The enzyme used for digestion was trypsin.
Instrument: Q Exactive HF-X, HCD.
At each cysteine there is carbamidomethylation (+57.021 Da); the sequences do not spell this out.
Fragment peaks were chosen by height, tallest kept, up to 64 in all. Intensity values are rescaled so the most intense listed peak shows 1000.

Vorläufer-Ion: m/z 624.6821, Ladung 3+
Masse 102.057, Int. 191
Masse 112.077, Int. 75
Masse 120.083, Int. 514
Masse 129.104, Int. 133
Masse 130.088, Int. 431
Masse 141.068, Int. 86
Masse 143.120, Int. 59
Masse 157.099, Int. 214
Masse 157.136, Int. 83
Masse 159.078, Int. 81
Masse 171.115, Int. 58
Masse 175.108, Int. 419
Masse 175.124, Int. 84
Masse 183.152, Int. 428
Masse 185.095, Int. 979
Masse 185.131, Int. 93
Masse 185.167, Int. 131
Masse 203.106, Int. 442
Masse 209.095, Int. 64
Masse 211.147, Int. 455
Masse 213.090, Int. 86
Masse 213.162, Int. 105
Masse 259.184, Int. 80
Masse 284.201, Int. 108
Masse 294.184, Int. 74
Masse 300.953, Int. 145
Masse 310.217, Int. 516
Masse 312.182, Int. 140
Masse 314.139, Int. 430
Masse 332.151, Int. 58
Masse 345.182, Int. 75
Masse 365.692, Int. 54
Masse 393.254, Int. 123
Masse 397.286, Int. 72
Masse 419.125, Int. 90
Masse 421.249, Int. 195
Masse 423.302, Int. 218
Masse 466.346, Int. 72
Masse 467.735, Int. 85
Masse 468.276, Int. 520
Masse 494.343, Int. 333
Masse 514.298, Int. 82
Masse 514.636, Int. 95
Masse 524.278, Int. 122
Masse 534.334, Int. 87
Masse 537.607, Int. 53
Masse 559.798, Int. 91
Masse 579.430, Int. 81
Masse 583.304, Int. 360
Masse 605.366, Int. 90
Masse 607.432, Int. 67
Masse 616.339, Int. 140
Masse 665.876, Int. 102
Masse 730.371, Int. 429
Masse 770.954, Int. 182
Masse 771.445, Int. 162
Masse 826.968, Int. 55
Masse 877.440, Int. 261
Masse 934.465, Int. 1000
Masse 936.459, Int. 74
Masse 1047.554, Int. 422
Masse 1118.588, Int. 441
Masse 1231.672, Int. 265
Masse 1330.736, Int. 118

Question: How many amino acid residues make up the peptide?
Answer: Number of residues: 17.

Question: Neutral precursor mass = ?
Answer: Evaluating 3 × (m/z − 1.00728) gives 1871.024 Da.

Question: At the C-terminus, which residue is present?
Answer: R = arginine.

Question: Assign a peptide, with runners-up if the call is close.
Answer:
1) TTEPIVLALGFFDGVHR (99%)

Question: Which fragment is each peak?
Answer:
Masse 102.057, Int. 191 imm E
Masse 112.077, Int. 75 none
Masse 120.083, Int. 514 imm F
Masse 129.104, Int. 133 int. GV-CO
Masse 130.088, Int. 431 none
Masse 141.068, Int. 86 none
Masse 143.120, Int. 59 int. LG-CO
Masse 157.099, Int. 214 int. GV
Masse 157.136, Int. 83 int. LA-CO
Masse 159.078, Int. 81 none
Masse 171.115, Int. 58 int. LG
Masse 175.108, Int. 419 a2
Masse 175.124, Int. 84 y1
Masse 183.152, Int. 428 int. PI-CO
Masse 185.095, Int. 979 b2-H2O
Masse 185.131, Int. 93 int. LA
Masse 185.167, Int. 131 int. IV-CO
Masse 203.106, Int. 442 b2
Masse 209.095, Int. 64 none
Masse 211.147, Int. 455 int. PI
Masse 213.090, Int. 86 none
Masse 213.162, Int. 105 int. IV
Masse 259.184, Int. 80 none
Masse 284.201, Int. 108 int. VLA
Masse 294.184, Int. 74 none
Masse 300.953, Int. 145 none
Masse 310.217, Int. 516 int. PIV
Masse 312.182, Int. 140 y2
Masse 314.139, Int. 430 b3-H2O
Masse 332.151, Int. 58 b3
Masse 345.182, Int. 75 none
Masse 365.692, Int. 54 y6++
Masse 393.254, Int. 123 none
Masse 397.286, Int. 72 int. IVLA
Masse 419.125, Int. 90 none
Masse 421.249, Int. 195 none
Masse 423.302, Int. 218 int. PIVL
Masse 466.346, Int. 72 none
Masse 467.735, Int. 85 y8++
Masse 468.276, Int. 520 y4
Masse 494.343, Int. 333 int. PIVLA
Masse 514.298, Int. 82 y14+++
Masse 514.636, Int. 95 y14+++ M+1
Masse 524.278, Int. 122 y9++
Masse 534.334, Int. 87 none
Masse 537.607, Int. 53 none
Masse 559.798, Int. 91 y10++
Masse 579.430, Int. 81 none
Masse 583.304, Int. 360 y5
Masse 605.366, Int. 90 none
Masse 607.432, Int. 67 none
Masse 616.339, Int. 140 y11++
Masse 665.876, Int. 102 y12++
Masse 730.371, Int. 429 y6
Masse 770.954, Int. 182 y14++
Masse 771.445, Int. 162 none
Masse 826.968, Int. 55 none
Masse 877.440, Int. 261 y7
Masse 934.465, Int. 1000 y8
Masse 936.459, Int. 74 none
Masse 1047.554, Int. 422 y9
Masse 1118.588, Int. 441 y10
Masse 1231.672, Int. 265 y11
Masse 1330.736, Int. 118 y12